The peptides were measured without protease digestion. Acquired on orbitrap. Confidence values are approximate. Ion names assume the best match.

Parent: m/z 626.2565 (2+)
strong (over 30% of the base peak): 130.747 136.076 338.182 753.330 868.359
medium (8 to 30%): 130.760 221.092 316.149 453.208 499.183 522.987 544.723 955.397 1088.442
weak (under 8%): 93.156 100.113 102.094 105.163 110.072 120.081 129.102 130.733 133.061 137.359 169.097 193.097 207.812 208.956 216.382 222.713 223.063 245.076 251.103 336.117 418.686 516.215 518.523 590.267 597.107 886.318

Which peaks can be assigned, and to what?
imm. Y (136.076), y2 (338.182), y6 (868.359), y5 (753.330), y8 (1088.442), y8 2+ (544.723), b2 (221.092), y3 (453.208), b4 (499.183), y7 2+ (516.215), y4 (590.267), int. GYD (336.117), a2 (193.097), imm. H (110.072)

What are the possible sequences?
{"YGYDYHDYR": "99%"}

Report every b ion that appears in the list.
b2 and b4.

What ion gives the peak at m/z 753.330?
The signal at m/z 753.330 is annotated y5: the last 5 residues (YHDYR), charge 1+.

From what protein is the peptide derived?
Heterogeneous nuclear ribonucleoprotein R (HNRNPR, O43390), residues 475 to 483.